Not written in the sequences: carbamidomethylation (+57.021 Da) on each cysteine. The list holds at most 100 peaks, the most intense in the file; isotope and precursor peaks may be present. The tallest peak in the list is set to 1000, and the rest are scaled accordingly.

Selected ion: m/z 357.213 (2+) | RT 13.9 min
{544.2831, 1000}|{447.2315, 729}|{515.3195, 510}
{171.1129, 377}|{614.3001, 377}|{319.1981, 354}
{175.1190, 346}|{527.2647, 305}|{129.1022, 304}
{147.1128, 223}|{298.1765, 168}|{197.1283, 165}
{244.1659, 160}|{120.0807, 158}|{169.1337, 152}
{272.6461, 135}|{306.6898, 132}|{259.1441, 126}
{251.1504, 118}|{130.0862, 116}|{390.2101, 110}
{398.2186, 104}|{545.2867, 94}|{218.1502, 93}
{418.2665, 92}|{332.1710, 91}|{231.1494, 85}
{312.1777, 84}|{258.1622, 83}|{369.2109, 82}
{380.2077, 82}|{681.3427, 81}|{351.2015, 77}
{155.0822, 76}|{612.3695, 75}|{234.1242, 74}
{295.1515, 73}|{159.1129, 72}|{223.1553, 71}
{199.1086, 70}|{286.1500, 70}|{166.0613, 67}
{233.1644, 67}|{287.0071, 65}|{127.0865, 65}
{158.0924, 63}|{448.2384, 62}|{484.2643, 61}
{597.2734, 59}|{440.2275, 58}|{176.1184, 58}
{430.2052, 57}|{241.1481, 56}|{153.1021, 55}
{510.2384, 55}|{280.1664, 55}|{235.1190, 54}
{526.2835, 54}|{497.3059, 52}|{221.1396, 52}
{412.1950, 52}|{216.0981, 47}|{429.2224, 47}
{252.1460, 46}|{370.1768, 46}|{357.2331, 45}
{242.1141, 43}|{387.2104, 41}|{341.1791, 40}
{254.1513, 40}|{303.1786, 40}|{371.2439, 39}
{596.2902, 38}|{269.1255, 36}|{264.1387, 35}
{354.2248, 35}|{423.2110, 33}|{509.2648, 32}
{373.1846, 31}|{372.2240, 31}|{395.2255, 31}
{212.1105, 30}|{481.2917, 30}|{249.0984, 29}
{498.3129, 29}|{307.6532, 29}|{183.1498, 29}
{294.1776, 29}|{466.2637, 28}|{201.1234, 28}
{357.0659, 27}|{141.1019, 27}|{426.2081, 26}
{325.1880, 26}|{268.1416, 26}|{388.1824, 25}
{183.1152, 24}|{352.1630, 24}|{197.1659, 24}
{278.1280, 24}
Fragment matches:
| m/z | ion |
|---|---|
| 147.1128 | y1 +K |
| 218.1502 | y2 +A |
| 319.1981 | y3 +T |
| 418.2665 | y4 +V |
| 515.3195 | y5 +P |
| 258.1622 | y5++ |
| 612.3695 | y6 +P |
| 306.6898 | y6++ |
| 199.1086 | b2 +TP |
| 395.2255 | b4 +PV |
| 129.1022 | y1-H2O |
| 130.0862 | y1-NH3 |
| 201.1234 | y2-NH3 |
| 497.3059 | y5-H2O |
| 298.1765 | y6-NH3++ |
| 171.1129 | a2 |
| 369.2109 | int(PVTA) |
| 466.2637 | int(PPVTA) |
| 498.3129 | y5-H2O isotope |
ID: TPPVTAK
Conf.: near certain
Elemental formula: C32H56N8O10; Bonds covered: 6 of 6; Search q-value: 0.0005; Neutral mass: 712.411 Da; Order not shown by the fragments: none
Probably co-isolated: KFLHPGSQR [z=3] - y1 175.1190, y2 303.1786, y3 390.2101, y4 447.2315, y5 544.2831, y6 681.3427

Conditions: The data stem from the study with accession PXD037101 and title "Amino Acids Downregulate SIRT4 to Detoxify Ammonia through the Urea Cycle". The sample is from Mus musculus. The study asks how amino acids regulate ammonia removal and shows that SIRT4 removes lysine carbamylation from ornithine transcarbamylase (OTC K307) to inactivate it. These two runs are carbamyl-lysine-enriched peptide analyses of mouse liver, used to screen for carbamylated proteins. Experimental condition: material: liver; extract: carbamyl-lysine peptide immunoenrichment. The enzyme used for digestion was trypsin. Instrument used: Orbitrap Fusion Lumos. Fragmentation used: HCD.